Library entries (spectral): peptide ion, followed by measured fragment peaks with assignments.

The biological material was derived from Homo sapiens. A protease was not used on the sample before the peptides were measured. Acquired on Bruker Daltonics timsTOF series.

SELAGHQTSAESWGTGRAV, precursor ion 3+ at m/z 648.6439
[365.177,15] "y7-17(2+)"
[401.195,4] "b4"
[409.214,9]
[438.705,6]
[449.214,5]
[456.213,7] "b9(2+)"
[478.230,7]
[493.221,9]
[504.294,5]
[515.293,5]
[517.256,6] "y10(2+)"
[525.035,5]
[542.295,13] "y6-18"
[542.573,8]
[556.249,5] "b11(2+)"
[557.743,5]
[560.307,100] "y6"
[570.767,4]
[571.285,7]
[587.279,4]
[592.300,6]
[595.289,7] "b6"
[599.759,5] "b12(2+)"
[600.266,12]
[609.509,6]
[625.272,5]
[643.967,9]
[646.153,8]
[652.546,6]
[654.313,7]
[670.808,4]
[678.806,5]
[711.303,17]
[726.333,6]
[735.349,4] "y14-17(2+)"
[746.406,30] "y7"
[762.394,4]
[781.296,7]
[815.403,7] "y8-18"
[818.353,6]
[824.361,8] "b8"
[828.387,5]
[833.425,10] "y8"
[845.390,6]
[895.422,4]
[912.421,9]
[914.419,5]
[958.467,6]
[963.451,11]
[982.454,15] "b10"
[1111.503,31] "b11"
[1127.652,7]
[1170.544,6] "a12"
[1180.510,14] "b12-18"
[1198.542,38] "b12"
[1221.574,4] "y12"
[1240.533,4]
[1359.620,11]
[1365.600,12]
[1524.674,12] "b15-18"
[1595.668,10]
[1614.754,21] "y16"
[1727.822,25] "y17"
[1925.913,29]
How sure: 0.99

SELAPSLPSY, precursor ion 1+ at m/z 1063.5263
[282.133,4]
[287.102,4]
[327.189,4]
[330.162,9] "b3"
[366.162,42] "y3"
[381.145,4]
[387.194,6]
[398.140,4]
[401.202,12] "b4"
[415.216,4]
[429.167,6]
[433.216,4]
[440.174,5]
[459.172,4]
[463.207,4]
[469.264,16]
[479.244,4] "y4"
[487.165,5]
[499.178,6]
[514.257,9]
[519.228,11]
[522.241,4]
[523.319,4]
[529.244,8]
[549.251,17]
[553.300,4]
[566.222,7]
[567.273,24] "b6-18"
[574.246,5]
[578.269,6]
[580.258,5]
[581.321,7]
[583.288,9]
[585.149,4]
[585.280,21] "b6"
[609.288,7]
[617.216,5]
[635.260,5]
[648.322,4]
[652.362,14]
[662.343,13]
[663.328,100] "y6"
[668.198,4]
[670.373,24] "a7"
[678.356,4]
[680.354,60] "b7-18"
[689.307,7]
[695.257,9]
[698.368,58] "b7"
[705.319,6]
[721.272,4]
[730.267,6]
[734.365,13] "y7"
[736.375,5]
[747.245,14]
[748.121,7]
[753.374,5]
[764.294,4]
[767.333,4]
[779.357,9]
[795.413,5] "b8"
[846.435,5]
[946.404,5]
[1065.528,5]
How sure: 0.99